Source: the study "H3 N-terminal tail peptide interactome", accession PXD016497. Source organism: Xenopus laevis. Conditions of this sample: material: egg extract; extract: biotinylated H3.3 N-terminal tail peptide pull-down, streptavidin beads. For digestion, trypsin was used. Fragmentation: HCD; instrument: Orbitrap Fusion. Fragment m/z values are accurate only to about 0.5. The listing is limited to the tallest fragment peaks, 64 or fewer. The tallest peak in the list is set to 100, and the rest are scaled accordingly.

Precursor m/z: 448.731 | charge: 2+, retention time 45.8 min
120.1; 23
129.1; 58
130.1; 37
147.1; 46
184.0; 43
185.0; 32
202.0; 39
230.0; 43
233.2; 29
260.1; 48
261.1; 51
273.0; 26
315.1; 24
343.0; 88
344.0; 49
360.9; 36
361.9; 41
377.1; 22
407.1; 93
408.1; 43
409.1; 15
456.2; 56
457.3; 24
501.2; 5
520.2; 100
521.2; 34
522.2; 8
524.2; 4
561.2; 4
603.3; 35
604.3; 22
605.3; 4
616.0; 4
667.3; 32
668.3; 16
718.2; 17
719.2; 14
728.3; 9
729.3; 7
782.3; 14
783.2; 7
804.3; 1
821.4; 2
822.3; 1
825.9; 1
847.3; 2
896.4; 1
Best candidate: NDFIM(ox)LK 90% / NDFIM(ox)IK 5%
Modified residues: oxidation on M5 | Chemical formula: C40H65N9O12S | Calculated monoisotopic mass: 895.4473 Da | Observed mass: 895.447 Da
Fragment annotation under the best match:
mz,ion
120.1,immonium F
129.1,y1-H2O+
147.1,y1+
202.0,a2+
230.0,b2+
260.1,y2+
261.1,y4++
377.1,b3+
407.1,y3+
520.2,y4+
521.2,y4+ 13C
667.3,y5+
668.3,y5+ 13C
782.3,y6+
783.2,y6+ 13C